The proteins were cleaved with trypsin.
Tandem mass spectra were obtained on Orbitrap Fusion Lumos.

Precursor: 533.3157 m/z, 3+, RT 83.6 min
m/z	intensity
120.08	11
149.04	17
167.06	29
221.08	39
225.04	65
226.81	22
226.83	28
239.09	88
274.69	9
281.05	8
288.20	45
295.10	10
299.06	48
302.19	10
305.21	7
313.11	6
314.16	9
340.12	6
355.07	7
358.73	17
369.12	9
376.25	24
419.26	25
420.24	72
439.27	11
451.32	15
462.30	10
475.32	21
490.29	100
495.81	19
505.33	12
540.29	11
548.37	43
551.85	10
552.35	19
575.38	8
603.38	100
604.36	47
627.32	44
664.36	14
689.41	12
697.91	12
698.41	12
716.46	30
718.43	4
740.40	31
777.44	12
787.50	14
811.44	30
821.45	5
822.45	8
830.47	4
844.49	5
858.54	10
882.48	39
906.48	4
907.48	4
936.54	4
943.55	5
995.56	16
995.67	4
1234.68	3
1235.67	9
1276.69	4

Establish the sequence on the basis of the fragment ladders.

The neutral mass calculated from the precursor m/z 533.3157 and charge 3+ is 1596.925 Da.

With water plus a proton (19.018) as the starting point, the y ladder from the C-terminus reads:
y2 288.20: +269.18 = a gap (could be L/I + R, in either order)
y4 540.29: +252.09 = a gap (could be D + H, in either order)
y5 627.32: +87.03 = S
y6 740.40: +113.08 = L/I
y7 811.44: +71.04 = A
y8 882.48: +71.04 = A
y9 995.56: +113.08 = L/I
MH+ minus the last y ion: 602.37 = a gap, left open

b ladder from the N-terminus, baseline proton = 1.007:
b1 419.26: +418.25 = N with the terminal +304.21
b2 490.29: +71.03 = A
b3 603.38: +113.09 = L/I
b4 716.46: +113.08 = L/I
b5 787.50: +71.04 = A
b6 858.54: +71.04 = A

Reading, N- to C-terminus: [TMTpro]-NALLAALS[252.09][269.18] (unresolved stretches are given as masses). L stands for leucine or isoleucine, which have the same mass.

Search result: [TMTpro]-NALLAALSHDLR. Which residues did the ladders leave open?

252.09: HD, 252.086 by calculation
269.18: LR, 269.185 by calculation
Whole peptide: calculated 1596.927 Da, measured 1596.925.

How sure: confident
Fragment annotation: 288.20 (y2), 305.21 (whole tag), 314.16 (y5++), 340.12 (int SHD), 419.26 (b1), 462.30 (a2), 490.29 (b2), 540.29 (y4), 575.38 (a3), 603.38 (b3), 627.32 (y5), 716.46 (b4), 740.40 (y6), 787.50 (b5), 811.44 (y7), 858.54 (b6), 882.48 (y8), 995.56 (y9)